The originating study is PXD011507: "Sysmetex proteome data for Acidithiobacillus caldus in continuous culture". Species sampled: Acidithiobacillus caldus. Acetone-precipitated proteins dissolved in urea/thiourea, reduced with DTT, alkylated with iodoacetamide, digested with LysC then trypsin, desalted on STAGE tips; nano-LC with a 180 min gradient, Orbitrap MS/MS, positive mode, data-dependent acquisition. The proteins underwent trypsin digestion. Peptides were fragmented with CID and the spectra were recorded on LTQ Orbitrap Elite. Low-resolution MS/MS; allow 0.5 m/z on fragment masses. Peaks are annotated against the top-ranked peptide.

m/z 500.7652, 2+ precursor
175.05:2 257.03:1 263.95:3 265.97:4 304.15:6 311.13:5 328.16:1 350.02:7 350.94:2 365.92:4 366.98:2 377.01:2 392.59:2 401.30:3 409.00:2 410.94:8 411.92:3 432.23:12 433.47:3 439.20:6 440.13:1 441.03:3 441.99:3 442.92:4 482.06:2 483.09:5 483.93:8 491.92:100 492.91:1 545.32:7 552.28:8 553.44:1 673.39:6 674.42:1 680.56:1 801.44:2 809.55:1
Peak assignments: 304.15 (y2), 432.23 (y3), 545.32 (y4), 673.39 (y5), 801.44 (y6), 401.30 (y6(2+)), 328.16 (b3), 311.13 (b3-NH3), 439.20 (b4-NH3), 552.28 (b5-NH3), 491.92 (precursor-H2O(2+)), 440.13 (b4-NH3 13C), 553.44 (b5-NH3 13C), 674.42 (y5 13C)
Shortlist:
- QAQQLQER, 99%
Chemical formula: C40H69N15O15
Backbone bonds with an ion: 5 of 7
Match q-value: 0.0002
Protein match: Nucleoid-associated protein BAE27_06900 (BAE27_06900, A0A1E7YN62)
Species: Acidithiobacillus caldus
Residues the ladder does not order: Q1-A2, E7-R8